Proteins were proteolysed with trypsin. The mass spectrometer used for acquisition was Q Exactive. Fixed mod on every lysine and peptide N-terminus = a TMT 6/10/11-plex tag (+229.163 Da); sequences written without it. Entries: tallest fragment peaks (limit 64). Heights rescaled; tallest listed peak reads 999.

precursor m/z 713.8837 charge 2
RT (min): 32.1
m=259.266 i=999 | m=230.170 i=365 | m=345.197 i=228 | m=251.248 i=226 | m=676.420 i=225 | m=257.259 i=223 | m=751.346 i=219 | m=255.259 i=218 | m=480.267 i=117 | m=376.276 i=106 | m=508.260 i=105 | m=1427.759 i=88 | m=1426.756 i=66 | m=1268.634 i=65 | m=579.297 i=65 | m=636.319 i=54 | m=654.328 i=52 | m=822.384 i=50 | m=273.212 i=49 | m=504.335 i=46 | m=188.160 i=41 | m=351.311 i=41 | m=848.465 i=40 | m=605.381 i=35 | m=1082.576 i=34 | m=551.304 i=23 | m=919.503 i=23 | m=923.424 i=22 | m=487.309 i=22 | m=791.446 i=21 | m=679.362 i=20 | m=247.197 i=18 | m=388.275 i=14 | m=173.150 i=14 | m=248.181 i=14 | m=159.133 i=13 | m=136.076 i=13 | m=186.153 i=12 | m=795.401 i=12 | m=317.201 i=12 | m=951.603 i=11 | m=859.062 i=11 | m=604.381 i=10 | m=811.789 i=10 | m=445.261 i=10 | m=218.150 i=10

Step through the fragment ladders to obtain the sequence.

A precursor at m/z 713.8837 with charge 2+ means a neutral mass of 1425.753 Da.

y ladder as read from the C-terminus, with water plus a proton (19.018) as the base:
y1 376.276: +357.258 = K(+229.16)
y2 504.335: +128.059 = Q
y3 605.381: +101.046 = T
y4 676.420: +71.039 = A
y5 791.446: +115.026 = D
y6 848.465: +57.019 = G
y7 919.503: +71.038 = A
y8 1082.576: +163.073 = Y
Beyond the last y ion, up to the whole peptide (MH+): 344.18 = D with the terminal +229.16

From the N-terminus, the b series, with one proton (1.007) as its origin:
b1 345.197: +344.190 = D with the terminal +229.16
b2 508.260: +163.063 = Y
b3 579.297: +71.037 = A
b4 636.319: +57.022 = G
b5 751.346: +115.027 = D
b6 822.384: +71.038 = A
b7 923.424: +101.040 = T
Last b ion to MH+ minus water: 485.33 = possibly K(+229.16) + Q (order not shown)

The matched peptide reads DYAGDATQK and has a calculated mass of 1425.751 Da.

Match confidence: 99%
Marked peaks: 136.076 Y immonium, 230.170 intact tag, 317.201 a1, 345.197 b1, 376.276 y1, 480.267 a2, 487.309 y2-NH3, 504.335 y2, 508.260 b2, 551.304 a3, 579.297 b3, 605.381 y3, 636.319 b4, 676.420 y4, 751.346 b5, 791.446 y5, 822.384 b6, 848.465 y6, 919.503 y7, 923.424 b7, 1082.576 y8, 1426.756 precursor, 1427.759 precursor M+1